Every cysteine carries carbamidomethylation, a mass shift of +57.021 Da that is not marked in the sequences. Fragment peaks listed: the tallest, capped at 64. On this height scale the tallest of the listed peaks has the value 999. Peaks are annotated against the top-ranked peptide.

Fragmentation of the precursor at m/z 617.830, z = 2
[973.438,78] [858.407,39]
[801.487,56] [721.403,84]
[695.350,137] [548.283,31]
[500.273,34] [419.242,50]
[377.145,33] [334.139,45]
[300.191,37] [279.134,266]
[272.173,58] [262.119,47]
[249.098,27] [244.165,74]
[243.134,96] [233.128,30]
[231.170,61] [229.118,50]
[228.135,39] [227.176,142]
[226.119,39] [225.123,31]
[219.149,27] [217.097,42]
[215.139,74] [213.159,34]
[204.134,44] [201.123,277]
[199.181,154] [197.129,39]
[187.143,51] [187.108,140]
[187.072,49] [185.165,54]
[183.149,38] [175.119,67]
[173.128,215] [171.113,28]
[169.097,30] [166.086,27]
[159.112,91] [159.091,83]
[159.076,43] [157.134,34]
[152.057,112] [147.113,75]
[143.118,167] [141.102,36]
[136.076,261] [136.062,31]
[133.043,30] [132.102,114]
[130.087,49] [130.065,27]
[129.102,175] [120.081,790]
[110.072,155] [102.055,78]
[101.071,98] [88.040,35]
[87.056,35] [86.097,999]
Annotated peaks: 132.102: y1 +L, 231.170: y2 +V, 201.123: b2 +SL, 300.191: b3 +V, 500.273: b5 +EA, 213.159: y2-H2O, 173.128: a2, 86.097: L/I immonium, 102.055: E immonium
Rank 1: SLVEASSSGVSVL 60%
Neutral mass: 1233.645 Da

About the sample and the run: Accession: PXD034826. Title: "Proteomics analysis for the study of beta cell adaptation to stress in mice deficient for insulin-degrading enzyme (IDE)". Sample from Mus musculus. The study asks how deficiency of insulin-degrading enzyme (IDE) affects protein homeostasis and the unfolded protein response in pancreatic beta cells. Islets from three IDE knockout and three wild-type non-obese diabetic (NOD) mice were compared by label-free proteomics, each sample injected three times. The proteins were cleaved with trypsin. Mass spectrometer: timsTOF. Fragment m/z values are singly charged equivalents where a charge could be assigned, and as recorded otherwise.